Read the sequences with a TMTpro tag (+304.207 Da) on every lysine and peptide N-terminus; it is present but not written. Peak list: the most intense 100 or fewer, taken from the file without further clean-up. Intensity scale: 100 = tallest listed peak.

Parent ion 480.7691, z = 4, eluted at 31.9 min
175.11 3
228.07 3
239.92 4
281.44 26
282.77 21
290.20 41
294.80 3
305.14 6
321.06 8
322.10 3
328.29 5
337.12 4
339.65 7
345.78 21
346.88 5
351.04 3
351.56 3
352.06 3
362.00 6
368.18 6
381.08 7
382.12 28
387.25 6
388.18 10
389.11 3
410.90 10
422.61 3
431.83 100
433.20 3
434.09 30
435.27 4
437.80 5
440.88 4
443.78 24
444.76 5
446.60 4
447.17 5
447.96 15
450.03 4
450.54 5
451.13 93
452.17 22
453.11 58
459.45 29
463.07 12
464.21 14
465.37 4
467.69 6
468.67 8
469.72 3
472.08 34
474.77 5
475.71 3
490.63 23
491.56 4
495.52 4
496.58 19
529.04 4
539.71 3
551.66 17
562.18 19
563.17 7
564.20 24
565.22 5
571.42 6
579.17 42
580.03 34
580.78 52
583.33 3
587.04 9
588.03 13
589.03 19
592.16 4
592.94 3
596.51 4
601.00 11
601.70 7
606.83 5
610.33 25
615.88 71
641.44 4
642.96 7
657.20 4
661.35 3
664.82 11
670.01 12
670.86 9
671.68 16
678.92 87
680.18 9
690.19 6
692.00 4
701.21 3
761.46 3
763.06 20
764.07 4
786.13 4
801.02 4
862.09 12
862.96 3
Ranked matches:
- EQQAGHTYHIK (99%)
Elemental formula: C73[13C]14H136N20[15N]4O24 | Calculated monoisotopic mass: 1919.0510 Da | Error: -1.9 ppm | Explained intensity: 40% | Backbone bonds with an ion: 8 of 10 | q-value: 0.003 | Precursor neutral mass: 1919.047 Da
Annotated peaks: 451.13 y1; 678.92 b9++; 615.88 y8++; 453.11 b9+++; 580.78 y7++; 434.09 b1; 610.33 b8++; 564.20 y2; 452.17 y1 iso1; 282.77 y2++; 562.18 b2; 551.66 y6++; 410.90 y8+++; 680.18 y9++; 563.17 b2 iso1; 690.19 b3; 565.22 y2 iso1; 435.27 b1 iso1

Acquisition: Source organism: Bacillus phage SPO1. Conditions of this sample: material: phage-infected cell lysate; extract: soluble protein after heat treatment (PISA); multiplexed conditions: buffer control, 3′3′-cGAMP 200 µM, 3′3′-cGG 200 µM; heat gradient 48–58 °C. Protease for the digest: trypsin. The measurements used Orbitrap Eclipse as the mass spectrometer and CID for fragmentation. Fragment masses are of low resolution, good to about 0.5 m/z.